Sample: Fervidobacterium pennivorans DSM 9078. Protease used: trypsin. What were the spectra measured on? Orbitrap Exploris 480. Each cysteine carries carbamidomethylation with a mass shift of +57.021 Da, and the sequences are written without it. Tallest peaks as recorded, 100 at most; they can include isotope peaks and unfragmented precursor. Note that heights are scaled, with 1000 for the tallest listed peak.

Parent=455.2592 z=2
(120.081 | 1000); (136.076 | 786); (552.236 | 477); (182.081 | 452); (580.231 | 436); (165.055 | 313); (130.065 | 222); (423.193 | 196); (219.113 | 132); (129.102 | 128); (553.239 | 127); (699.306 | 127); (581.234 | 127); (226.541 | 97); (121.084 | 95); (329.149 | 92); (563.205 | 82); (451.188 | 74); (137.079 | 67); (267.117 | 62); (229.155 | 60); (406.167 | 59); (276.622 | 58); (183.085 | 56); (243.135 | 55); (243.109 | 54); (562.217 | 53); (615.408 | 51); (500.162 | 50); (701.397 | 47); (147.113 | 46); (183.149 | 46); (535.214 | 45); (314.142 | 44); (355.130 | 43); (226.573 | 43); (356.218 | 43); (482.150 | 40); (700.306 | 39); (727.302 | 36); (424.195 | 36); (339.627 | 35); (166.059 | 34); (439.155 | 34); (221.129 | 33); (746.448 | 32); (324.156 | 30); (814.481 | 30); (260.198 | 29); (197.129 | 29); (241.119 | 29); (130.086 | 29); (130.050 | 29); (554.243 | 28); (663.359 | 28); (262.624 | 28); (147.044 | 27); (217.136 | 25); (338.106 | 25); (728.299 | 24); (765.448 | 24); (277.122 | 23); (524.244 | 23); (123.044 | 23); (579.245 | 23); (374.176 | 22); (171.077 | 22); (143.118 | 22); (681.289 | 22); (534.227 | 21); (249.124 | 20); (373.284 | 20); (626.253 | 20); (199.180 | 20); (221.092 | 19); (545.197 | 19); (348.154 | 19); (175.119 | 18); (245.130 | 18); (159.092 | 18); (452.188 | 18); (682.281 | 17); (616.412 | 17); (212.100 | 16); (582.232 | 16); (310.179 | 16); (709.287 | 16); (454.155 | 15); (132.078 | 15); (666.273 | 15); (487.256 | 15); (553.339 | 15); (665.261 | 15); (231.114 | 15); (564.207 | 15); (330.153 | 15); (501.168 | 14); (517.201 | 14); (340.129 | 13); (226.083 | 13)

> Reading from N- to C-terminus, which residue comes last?
Lysine (K).

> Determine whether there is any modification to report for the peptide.
No, nothing to report.

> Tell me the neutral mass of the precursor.
The calculation (m/z − 1.00728) × 2 returns 908.504 Da.

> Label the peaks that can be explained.
immonium Y at 136.076; y1-18 at 129.102; immonium Y iso1 at 137.079; a2 at 267.117; y5 at 615.408; y1 at 147.113; y6 at 746.448; y2 at 260.198; y1-17 at 130.086; y3 at 373.284; y5 iso1 at 616.412

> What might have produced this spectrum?
YMLELIK
ID confidence: 0.95
Next best: none in contention

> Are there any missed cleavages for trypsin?
There are none.

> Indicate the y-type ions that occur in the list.
y1, y2, y3, y5 and y6.

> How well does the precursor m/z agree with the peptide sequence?
Expected m/z 455.2593; deviation -0.3 ppm.